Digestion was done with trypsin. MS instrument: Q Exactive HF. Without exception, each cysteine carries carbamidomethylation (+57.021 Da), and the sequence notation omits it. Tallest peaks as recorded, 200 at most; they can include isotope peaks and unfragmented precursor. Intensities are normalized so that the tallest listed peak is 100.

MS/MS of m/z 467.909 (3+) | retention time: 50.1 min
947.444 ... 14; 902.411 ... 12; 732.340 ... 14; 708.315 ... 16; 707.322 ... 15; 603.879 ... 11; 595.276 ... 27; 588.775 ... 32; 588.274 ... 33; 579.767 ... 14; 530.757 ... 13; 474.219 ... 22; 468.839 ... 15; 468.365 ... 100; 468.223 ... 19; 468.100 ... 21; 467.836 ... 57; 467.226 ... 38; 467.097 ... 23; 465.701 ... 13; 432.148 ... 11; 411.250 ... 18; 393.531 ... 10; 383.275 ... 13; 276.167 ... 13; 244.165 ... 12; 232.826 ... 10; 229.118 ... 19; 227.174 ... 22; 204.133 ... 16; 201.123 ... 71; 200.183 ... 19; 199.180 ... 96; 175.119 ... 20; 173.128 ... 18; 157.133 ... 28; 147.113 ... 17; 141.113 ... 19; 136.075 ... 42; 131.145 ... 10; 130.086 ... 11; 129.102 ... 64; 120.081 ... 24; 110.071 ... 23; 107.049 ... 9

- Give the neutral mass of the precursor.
  It is 1400.705 Da, since (m/z − 1.00728) × 3 gives that value.

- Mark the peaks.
  147.113: y1, 204.133: y2, 595.276: y6, 732.340: y7, 474.219: y9++, 530.757: y10++, 588.274: y11++, 227.174: b2, 129.102: y1-H2O, 130.086: y1-NH3, 465.701: y9-NH3++, 579.767: y11-NH3++, 199.180: a2, 201.123: int(ID-CO), 229.118: int(ID), 110.071: immonium H, 136.075: immonium Y, 200.183: a2 iso1, 588.775: y11++ iso1

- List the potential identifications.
  LIDITNHGGYNGK, very high

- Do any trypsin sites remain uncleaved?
  Zero.